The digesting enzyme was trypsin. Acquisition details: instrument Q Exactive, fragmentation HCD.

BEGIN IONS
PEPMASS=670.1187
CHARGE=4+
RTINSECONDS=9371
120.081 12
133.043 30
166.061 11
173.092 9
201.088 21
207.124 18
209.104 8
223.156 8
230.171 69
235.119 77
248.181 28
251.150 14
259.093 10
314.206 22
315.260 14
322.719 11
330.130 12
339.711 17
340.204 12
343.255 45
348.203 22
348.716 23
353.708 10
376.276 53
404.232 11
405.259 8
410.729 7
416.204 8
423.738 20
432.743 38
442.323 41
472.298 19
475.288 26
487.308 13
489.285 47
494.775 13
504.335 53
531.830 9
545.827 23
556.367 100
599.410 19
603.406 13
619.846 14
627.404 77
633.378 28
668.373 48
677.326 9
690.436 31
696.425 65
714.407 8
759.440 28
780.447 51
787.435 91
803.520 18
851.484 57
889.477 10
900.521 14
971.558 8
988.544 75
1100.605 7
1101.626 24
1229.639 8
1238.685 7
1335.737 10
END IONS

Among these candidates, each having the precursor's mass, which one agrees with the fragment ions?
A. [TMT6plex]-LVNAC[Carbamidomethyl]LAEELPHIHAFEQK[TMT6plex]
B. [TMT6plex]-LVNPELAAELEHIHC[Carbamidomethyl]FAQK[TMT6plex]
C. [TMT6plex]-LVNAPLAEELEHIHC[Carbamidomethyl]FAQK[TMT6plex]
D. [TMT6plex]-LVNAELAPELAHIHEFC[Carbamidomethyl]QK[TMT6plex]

A, peptide [TMT6plex]-LVNAC[Carbamidomethyl]LAEELPHIHAFEQK[TMT6plex]. Totals of matched b and y ions: 22 for A, 5 for B, 6 for C and 6 for D.

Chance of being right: 99%
Explained peaks:
376.276	y1
504.335	y2
633.378	y3
780.447	y4
851.484	y5
988.544	y6
494.775	y6 2+
1101.626	y7
1238.685	y8
619.846	y8 2+
1335.737	y9
668.373	y9 2+
889.477	y13 2+
343.255	b1
442.323	b2
556.367	b3
627.404	b4
787.435	b5
900.521	b6
971.558	b7
1100.605	b8
1229.639	b9
487.308	y2-NH3
315.260	a1
599.410	a4
759.440	a5
173.092	AE-CO internal
201.088	AE internal
207.124	PH-CO internal
209.104	HA internal
223.156	HI-CO internal
235.119	PH internal
251.150	HI internal
259.093	EE internal
330.130	AEE internal
348.203	LPH internal
120.081	imm F
133.043	imm C(cam)
230.171	whole tag